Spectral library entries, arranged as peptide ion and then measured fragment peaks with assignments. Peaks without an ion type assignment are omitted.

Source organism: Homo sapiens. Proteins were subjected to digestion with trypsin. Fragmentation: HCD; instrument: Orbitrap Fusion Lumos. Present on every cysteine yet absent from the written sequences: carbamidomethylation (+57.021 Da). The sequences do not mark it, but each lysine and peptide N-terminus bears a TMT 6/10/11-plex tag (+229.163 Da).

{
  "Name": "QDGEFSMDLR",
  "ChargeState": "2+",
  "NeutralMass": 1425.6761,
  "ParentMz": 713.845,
  "ms2": [[120.080, 5654, "imm. F"], [158.092, 748, "y1-NH3+"], [175.119, 3217, "y1+"], [230.170, 5576, "tag ion"], [271.176, 847, "y2-NH3+"], [288.203, 9999, "y2+"], [330.234, 648, "a1+"], [358.229, 1015, "b1+"], [473.256, 2091, "b2+"], [530.278, 395, "b3+"], [659.319, 1276, "b4+"], [806.385, 498, "b5+"], [876.400, 451, "b6-NH3+"], [893.415, 659, "b6+"], [954.430, 862, "y8+"], [1139.486, 1631, "b8+"]]
}
How sure: 99%